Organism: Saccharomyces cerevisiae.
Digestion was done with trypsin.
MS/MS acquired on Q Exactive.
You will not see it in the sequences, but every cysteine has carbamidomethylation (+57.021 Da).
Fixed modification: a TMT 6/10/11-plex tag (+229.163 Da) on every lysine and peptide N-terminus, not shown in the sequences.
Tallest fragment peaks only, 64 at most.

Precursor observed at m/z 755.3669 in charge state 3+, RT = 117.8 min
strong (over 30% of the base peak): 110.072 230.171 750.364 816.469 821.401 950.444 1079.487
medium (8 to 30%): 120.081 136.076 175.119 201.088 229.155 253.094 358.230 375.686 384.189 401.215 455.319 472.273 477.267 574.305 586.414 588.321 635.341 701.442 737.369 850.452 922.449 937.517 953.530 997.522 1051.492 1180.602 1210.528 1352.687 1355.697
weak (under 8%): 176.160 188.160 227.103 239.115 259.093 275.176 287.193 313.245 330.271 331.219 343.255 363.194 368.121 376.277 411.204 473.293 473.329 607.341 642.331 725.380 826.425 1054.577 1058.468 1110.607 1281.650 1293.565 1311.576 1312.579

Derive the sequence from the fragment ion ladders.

In neutral form, the 3+ precursor at m/z 755.3669 has a mass of 2263.079 Da.

From a start of water plus a proton (19.018), the y ions read from the C-terminal end:
y2 229.155: +210.137 = possibly L/I + P
y3 586.414: +357.259 = K(+229.16)
y4 701.442: +115.028 = D
y5 816.469: +115.027 = D
y6 953.530: +137.061 = H
y7 1054.577: +101.047 = T
Between the last y ion and the whole peptide (MH+): 1209.51 = residues not identified by this step

b ladder, read from the N-terminal end, beginning with a proton (1.007):
b1 287.193: +286.186 = G with the terminal +229.16
b2 358.230: +71.037 = A
b3 472.273: +114.043 = N
b4 635.341: +163.068 = Y
b5 750.364: +115.023 = D
b6 821.401: +71.037 = A
b7 950.444: +129.043 = E
b8 1079.487: +129.043 = E
b9 1210.528: +131.041 = M
b10 1311.576: +101.048 = T

From these steps alone: GANYDAEEMTHDDK[gap 210.137].

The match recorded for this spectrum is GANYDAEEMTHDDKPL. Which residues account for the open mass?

- PL: calculated 210.137, observed 210.137
Its calculated mass is 2263.083 Da, and the precursor gives 2263.079.

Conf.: 99%
Assignments:
m/z 229.155: y2+
m/z 586.414: y3+
m/z 701.442: y4+
m/z 816.469: y5+
m/z 953.530: y6+
m/z 477.267: y6++
m/z 1054.577: y7+
m/z 287.193: b1+
m/z 358.230: b2+
m/z 472.273: b3+
m/z 635.341: b4+
m/z 750.364: b5+
m/z 821.401: b6+
m/z 950.444: b7+
m/z 1079.487: b8+
m/z 1210.528: b9+
m/z 1311.576: b10+
m/z 1293.565: b10-H2O+
m/z 607.341: a4+
m/z 922.449: a7+
m/z 1051.492: a8+
m/z 201.088: int(AE)
m/z 239.115: int(TH)
m/z 253.094: int(HD)
m/z 259.093: int(EE)
m/z 368.121: int(HDD)
m/z 455.319: int(KP)
m/z 473.293: int(DK)
m/z 588.321: int(DDK)
m/z 725.380: int(HDDK)
m/z 110.072: H immonium
m/z 136.076: Y immonium
m/z 230.171: cleaved tag
m/z 1312.579: b10+ 13C